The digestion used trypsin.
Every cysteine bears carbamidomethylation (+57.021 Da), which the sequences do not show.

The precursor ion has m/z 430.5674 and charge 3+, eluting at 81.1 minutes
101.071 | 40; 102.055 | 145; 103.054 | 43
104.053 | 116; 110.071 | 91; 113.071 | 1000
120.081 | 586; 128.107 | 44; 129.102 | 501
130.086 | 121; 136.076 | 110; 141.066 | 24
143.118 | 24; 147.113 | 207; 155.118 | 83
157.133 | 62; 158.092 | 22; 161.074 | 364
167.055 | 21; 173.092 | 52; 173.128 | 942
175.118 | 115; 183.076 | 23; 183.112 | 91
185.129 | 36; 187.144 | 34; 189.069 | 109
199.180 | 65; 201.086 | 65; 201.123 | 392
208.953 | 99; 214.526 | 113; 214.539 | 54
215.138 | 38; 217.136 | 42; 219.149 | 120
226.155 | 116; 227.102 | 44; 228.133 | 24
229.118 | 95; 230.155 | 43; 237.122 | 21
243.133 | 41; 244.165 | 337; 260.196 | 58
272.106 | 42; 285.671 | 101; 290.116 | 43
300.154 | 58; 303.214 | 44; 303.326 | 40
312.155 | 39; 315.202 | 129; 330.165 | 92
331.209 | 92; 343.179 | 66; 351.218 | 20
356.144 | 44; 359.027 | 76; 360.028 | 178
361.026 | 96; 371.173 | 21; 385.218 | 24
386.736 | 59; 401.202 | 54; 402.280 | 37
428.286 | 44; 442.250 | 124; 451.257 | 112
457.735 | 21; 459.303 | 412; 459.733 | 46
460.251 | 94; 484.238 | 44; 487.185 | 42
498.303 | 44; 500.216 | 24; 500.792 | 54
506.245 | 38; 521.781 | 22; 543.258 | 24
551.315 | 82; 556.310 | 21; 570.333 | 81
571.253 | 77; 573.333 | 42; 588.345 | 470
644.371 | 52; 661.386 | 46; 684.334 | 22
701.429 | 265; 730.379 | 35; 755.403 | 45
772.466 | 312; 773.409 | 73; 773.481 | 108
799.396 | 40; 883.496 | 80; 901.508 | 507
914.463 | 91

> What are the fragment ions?
immonium E 102.06, immonium M 104.05, y1-18 129.10, y1-17 130.09, y1 147.11, a2 161.07, b2 189.07, y4^2+ 230.16, b3-18 272.11, y5-18^2+ 285.67, b3 290.12, internal VEA 300.15, y2 303.21, internal TVE-18 312.16, internal TVE 330.17, y6^2+ 351.22, b4-18 371.17, y7^2+ 386.74, internal TVEA 401.20, y3 402.28, y8-18^2+ 442.25, y8^2+ 451.26, y4 459.30, b5-18 500.22, y9^2+ 500.79, y10^2+ 551.32, y5-18 570.33, b6-18 571.25, y5 588.35, b7-18 684.33, y6 701.43, y7 772.47, y8-18 883.50, y8 901.51

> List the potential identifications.
GMTVEALEGVRK, 99%

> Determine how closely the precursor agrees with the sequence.
-0.4 ppm, based on a calculated m/z of 430.5676.